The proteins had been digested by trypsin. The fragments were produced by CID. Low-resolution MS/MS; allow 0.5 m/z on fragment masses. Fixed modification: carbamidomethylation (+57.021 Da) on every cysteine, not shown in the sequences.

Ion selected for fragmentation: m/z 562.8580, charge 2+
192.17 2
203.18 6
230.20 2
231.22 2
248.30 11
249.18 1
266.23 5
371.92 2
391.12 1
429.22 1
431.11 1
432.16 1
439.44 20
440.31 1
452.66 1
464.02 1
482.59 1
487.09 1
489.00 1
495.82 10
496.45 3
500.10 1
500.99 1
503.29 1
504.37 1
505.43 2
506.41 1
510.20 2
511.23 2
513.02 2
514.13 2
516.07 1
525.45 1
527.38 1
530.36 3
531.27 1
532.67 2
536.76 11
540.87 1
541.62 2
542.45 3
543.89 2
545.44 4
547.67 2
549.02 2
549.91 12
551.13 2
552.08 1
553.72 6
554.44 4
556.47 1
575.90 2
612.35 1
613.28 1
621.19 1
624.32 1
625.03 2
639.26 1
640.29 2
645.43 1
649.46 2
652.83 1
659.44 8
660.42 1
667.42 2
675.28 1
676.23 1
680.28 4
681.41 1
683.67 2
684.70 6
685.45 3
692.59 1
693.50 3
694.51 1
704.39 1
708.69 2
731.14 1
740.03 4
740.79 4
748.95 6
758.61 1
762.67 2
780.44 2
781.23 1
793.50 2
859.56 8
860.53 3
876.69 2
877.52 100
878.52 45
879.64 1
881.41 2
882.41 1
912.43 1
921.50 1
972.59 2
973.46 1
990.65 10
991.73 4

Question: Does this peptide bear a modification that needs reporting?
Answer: Yes, the peptide carries a heavy SILAC label on K1 and a heavy SILAC label on K10.

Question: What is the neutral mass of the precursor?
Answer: By the relation M = (m/z − 1.00728) × 2, M is 1123.701 Da.

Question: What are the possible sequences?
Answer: K(+6)IPSGLQELK(+6)
ID confidence: 0.99
Also possible: nothing close

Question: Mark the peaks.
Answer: y8+ 877.52, y8+ isotope 878.52, y8++ 439.44, b2+ 248.30, y9++ 495.82, y9+ 990.65, y2+ 266.23, y9+ isotope 991.73, y6+ 693.50, b2-H2O+ 230.20, y7+ 780.44, y6+ isotope 694.51

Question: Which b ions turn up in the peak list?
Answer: b2.

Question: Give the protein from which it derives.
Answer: Asporin (Aspn, Q99MQ4), residues 296 to 305.

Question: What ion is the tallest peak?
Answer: m/z 877.52 is identified as y8+, representing the last 8 residues (PSGLQELK), charge 1+.